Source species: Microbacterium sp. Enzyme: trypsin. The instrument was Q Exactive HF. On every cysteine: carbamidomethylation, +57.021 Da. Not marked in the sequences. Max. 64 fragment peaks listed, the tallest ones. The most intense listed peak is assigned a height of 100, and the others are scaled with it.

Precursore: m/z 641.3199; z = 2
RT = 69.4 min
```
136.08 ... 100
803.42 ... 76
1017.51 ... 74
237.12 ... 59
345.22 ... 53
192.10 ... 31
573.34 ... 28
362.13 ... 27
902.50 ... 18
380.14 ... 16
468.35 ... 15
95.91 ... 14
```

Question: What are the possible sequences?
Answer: YTDVTELDGLR, probability 0.99

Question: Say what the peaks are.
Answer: imm Y at 136.08 | y7 at 803.42 | y9 at 1017.51 | a2 at 237.12 | y3 at 345.22 | y5 at 573.34 | b3-H2O at 362.13 | y8 at 902.50 | b3 at 380.14

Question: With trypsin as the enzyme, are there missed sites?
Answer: There are none.

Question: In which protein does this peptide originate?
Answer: ATP phosphoribosyltransferase (hisG, A0AAJ5VED9, Microbacterium maritypicum), residues 102 to 112.